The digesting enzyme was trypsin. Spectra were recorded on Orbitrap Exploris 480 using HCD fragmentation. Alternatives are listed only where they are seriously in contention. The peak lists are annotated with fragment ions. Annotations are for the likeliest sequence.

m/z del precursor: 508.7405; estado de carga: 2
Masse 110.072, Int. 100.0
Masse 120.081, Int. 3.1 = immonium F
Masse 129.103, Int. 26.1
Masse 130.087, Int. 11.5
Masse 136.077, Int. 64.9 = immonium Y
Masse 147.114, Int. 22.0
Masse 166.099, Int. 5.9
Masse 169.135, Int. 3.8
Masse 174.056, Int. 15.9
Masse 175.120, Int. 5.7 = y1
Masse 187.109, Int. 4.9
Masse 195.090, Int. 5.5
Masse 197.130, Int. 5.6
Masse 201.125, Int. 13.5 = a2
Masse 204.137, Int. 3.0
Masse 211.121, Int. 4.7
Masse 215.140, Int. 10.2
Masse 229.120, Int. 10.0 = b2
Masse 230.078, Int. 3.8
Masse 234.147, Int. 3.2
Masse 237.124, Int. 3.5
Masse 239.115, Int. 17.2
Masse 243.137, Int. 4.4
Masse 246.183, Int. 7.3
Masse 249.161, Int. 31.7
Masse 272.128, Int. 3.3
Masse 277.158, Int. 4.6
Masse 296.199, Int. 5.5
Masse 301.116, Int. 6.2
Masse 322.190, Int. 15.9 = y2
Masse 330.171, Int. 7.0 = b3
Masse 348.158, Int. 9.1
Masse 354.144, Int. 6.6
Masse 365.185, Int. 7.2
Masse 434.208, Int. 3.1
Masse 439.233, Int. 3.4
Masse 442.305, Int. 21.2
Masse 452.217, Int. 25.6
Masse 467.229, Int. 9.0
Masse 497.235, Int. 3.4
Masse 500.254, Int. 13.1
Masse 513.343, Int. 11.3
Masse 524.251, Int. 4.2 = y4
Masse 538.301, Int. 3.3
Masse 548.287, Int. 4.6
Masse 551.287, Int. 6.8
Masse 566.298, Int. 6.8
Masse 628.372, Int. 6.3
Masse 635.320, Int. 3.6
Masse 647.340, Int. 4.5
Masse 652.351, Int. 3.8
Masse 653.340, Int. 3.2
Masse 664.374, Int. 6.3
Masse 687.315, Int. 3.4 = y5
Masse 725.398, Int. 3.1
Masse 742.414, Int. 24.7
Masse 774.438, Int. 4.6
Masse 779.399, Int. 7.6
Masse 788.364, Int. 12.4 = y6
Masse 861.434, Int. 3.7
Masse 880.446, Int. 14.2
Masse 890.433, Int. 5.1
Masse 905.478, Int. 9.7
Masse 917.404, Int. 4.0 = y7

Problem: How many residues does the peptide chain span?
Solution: 8 residues long.

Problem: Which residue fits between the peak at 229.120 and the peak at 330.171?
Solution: Spacing 101.051 -> threonine (T), residue mass 101.048.

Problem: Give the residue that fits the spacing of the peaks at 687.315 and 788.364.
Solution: Peak-to-peak difference 101.049; matches threonine (T), residue mass 101.048.

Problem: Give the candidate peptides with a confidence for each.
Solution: VETYSDFR (99%)

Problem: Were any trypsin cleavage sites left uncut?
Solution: None.

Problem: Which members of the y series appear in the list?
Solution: y1, y2, y4, y5, y6 and y7.

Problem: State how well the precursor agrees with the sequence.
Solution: The theoretical value, m/z 508.7378, yields a relative error of +5.3 ppm.